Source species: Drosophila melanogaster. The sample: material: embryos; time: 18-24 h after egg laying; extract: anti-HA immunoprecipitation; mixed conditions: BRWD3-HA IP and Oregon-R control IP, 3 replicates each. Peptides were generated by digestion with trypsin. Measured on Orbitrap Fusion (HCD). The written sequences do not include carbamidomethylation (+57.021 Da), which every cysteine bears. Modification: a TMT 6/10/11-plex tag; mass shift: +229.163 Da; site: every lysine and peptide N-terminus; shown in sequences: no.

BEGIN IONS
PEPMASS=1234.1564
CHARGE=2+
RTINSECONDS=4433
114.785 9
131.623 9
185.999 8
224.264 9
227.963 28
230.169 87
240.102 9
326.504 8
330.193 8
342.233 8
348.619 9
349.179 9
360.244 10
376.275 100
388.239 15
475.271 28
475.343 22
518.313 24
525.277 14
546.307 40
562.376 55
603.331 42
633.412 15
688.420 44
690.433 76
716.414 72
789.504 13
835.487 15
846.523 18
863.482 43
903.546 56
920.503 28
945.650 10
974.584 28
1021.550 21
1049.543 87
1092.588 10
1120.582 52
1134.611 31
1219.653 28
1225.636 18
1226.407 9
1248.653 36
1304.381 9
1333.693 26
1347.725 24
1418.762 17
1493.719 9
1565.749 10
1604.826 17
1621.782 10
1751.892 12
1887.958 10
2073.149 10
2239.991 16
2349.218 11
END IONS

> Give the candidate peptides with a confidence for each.
GTSAGLFGEAVNCAGGVGASVK (confidence 99%)

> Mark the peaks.
376.275 → y1
475.343 → y2
562.376 → y3
633.412 → y4
690.433 → y5
789.504 → y6
846.523 → y7
903.546 → y8
974.584 → y9
1134.611 → y10
1248.653 → y11
1347.725 → y12
1418.762 → y13
1604.826 → y15
1751.892 → y16
388.239 → b2
475.271 → b3
546.307 → b4
603.331 → b5
716.414 → b6
863.482 → b7
920.503 → b8
1049.543 → b9
1120.582 → b10
1219.653 → b11
1333.693 → b12
1493.719 → b13
1621.782 → b15
360.244 → a2
518.313 → a4
688.420 → a6
835.487 → a7
1021.550 → a9
1092.588 → a10
1225.636 → parent-NH3²⁺
230.169 → intact tag